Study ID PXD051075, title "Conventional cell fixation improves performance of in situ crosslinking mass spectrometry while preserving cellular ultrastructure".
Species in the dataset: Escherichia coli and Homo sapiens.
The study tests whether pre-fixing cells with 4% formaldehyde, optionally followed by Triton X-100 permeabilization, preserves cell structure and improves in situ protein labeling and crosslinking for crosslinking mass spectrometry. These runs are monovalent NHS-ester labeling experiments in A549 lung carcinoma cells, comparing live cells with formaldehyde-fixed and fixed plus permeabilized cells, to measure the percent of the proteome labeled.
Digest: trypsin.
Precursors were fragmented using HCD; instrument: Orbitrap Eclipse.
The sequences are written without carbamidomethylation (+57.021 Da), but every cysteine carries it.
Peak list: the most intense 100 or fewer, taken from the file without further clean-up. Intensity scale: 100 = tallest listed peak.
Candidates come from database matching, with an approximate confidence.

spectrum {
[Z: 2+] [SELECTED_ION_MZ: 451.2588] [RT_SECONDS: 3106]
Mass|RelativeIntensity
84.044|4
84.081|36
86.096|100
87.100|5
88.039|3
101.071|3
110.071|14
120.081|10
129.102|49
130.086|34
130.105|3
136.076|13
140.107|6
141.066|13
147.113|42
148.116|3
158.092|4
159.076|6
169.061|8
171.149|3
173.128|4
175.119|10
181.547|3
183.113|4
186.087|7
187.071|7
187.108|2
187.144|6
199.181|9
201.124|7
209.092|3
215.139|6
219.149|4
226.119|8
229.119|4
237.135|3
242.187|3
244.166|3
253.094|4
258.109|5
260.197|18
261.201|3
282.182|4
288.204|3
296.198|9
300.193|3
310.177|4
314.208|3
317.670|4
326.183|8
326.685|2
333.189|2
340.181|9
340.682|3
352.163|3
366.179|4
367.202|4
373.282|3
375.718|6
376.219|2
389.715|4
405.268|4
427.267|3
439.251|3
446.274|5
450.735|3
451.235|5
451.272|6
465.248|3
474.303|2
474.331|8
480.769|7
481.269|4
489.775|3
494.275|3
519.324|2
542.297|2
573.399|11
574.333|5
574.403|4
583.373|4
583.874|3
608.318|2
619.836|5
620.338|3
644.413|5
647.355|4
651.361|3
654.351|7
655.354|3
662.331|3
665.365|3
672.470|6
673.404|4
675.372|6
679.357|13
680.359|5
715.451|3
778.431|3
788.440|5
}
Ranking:
1. LDVQLASR - likely
Explained peaks: Imm-Q-NH3 = 84.04; Imm-L/I = 86.10; Imm-L/I isotope = 87.10; Imm-D = 88.04; Imm-Q = 101.07; y1-NH3 = 158.09; y1 = 175.12; a2 = 201.12; b2 = 229.12; a3 = 300.19; b3-H2O = 310.18; y3 = 333.19; y4 = 446.27; y5 = 574.33; y6 = 673.40